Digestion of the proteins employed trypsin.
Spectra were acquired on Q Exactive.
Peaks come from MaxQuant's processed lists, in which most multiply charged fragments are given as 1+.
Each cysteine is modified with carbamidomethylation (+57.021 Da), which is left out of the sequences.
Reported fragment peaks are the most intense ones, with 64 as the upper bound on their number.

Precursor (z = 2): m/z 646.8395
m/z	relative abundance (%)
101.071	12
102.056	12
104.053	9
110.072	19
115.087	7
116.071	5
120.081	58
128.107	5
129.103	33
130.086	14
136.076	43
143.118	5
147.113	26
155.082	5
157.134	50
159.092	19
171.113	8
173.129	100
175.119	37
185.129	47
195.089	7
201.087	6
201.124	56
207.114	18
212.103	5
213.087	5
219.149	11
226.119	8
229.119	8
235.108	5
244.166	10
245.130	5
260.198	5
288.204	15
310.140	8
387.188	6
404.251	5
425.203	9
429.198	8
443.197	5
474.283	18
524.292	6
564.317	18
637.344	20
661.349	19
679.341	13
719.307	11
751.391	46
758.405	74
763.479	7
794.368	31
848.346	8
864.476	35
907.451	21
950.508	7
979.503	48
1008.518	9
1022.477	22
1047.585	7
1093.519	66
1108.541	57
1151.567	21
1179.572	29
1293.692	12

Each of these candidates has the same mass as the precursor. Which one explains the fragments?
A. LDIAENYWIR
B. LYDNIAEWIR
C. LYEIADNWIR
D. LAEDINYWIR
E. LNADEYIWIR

LAEDINYWIR, option D.

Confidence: 0.90
Peak identities:
102.06: imm E
136.08: imm Y
157.13: a2
159.09: imm W
175.12: y1
185.13: b2
288.20: y2
429.20: b4
474.28: y3
637.34: y4
751.39: y5
864.48: y6
979.50: y7
1108.54: y8
1179.57: y9